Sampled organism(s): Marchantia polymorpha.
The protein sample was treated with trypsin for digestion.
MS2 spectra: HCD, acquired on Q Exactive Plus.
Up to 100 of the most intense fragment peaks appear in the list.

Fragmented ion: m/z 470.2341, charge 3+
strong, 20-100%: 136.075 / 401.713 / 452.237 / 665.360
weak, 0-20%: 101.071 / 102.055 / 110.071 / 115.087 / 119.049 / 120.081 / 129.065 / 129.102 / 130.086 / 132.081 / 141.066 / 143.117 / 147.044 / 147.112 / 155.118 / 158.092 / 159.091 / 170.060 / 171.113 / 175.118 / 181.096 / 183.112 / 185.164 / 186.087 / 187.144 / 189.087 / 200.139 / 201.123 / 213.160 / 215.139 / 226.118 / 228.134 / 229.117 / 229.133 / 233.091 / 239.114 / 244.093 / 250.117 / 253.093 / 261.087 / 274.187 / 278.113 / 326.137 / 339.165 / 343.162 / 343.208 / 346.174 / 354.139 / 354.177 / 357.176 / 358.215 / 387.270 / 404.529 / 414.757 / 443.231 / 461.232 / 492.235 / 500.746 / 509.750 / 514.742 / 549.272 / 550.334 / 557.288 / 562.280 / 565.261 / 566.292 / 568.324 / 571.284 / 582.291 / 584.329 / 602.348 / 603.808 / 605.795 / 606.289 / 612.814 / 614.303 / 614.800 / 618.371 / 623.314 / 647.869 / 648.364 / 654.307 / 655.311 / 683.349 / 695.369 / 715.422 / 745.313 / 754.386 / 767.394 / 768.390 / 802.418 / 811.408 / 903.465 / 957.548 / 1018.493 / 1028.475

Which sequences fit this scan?
YNIDTHDYLVR
How sure: secure
Runners-up: none

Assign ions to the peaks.
immonium Y 136.075, y5 665.360, y7++ 452.237, y6++ 401.713, y8++ 509.750, y10-NH3++ 614.800, y9++ 566.292, internal NI-CO 200.139, y1 175.118, y8 1018.493, y4 550.334, b2 278.113, immonium H 110.071, y10++ 623.314, y6 802.418, y7 903.465, internal NI 228.134, internal TH 239.114, b2-NH3 261.087, y3 387.270, y8-H2O++ 500.746, y2 274.187, y9-H2O++ 557.288, internal LV-CO 185.164, a2 250.117, y7-H2O++ 443.231, internal ID 229.117, internal DTH 354.139, internal HD 253.093, internal ID-CO 201.123, internal NID 343.162, y10-H2O++ 614.303, y1-NH3 158.092, internal LV 213.160

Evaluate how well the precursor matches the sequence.
Calc. m/z 470.2334, error +1.6 ppm.

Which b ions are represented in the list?
b2.